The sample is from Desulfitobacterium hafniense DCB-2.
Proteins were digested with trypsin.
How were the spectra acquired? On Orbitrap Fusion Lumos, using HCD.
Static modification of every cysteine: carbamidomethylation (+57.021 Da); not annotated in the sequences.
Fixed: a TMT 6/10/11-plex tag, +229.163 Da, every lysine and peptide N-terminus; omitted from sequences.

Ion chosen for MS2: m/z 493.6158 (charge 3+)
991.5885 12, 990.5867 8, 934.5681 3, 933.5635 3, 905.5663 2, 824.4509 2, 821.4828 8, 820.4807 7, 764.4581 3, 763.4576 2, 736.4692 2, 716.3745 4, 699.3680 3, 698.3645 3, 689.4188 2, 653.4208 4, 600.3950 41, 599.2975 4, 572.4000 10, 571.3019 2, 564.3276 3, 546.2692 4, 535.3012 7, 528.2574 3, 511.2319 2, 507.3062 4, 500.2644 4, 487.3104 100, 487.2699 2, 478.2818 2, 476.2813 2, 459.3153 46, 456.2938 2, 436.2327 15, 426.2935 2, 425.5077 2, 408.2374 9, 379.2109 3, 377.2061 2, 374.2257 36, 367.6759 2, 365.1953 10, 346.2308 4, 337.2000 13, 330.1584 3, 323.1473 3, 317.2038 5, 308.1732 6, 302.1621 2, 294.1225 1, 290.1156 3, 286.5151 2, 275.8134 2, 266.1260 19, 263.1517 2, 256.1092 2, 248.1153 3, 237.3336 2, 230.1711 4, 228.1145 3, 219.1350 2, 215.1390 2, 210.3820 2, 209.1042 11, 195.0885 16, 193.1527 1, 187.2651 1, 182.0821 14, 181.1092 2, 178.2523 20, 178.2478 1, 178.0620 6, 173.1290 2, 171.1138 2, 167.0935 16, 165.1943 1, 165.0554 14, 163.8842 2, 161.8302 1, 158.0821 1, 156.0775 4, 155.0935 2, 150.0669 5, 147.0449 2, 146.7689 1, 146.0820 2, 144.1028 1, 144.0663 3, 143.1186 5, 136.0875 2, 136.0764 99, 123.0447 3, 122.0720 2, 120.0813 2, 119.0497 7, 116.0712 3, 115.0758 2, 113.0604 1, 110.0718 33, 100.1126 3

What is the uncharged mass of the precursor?
A neutral mass of 1477.826 Da follows from (m/z − 1.00728) × 3.

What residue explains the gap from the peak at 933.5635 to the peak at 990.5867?
The gap amounts to 57.0232; the matching residue is glycine (G) at residue mass 57.0215.

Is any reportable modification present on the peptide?
No, there is none to report.

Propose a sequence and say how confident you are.
SGLIYGIGHAVY - 0.99

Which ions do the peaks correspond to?
182.0821: y1+
546.2692: y5+
716.3745: y7+
317.2038: b1+
374.2257: b2+
487.3104: b3+
600.3950: b4+
763.4576: b5+
820.4807: b6+
933.5635: b7+
990.5867: b8+
564.3276: b9++
346.2308: a2+
459.3153: a3+
572.4000: a4+
905.5663: a7+
143.1186: GL-CO internal
167.0935: GH-CO internal
171.1138: GL internal
181.1092: HA-CO internal
195.0885: GH internal
209.1042: HA internal
266.1260: GHA internal
308.1732: IGH internal
365.1953: GIGH internal
379.2109: IGHA internal
110.0718: imm. H
136.0764: imm. Y
230.1711: tag ion
934.5681: b7+ 13C

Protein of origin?
Citrate synthase (Dhaf_0903, B8FY79), residues 325 to 336.

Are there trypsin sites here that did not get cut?
The peptide contains none.

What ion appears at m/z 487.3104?
You are looking at b3+ at m/z 487.3104, which corresponds to the first 3 residues (SGL), charge 1+.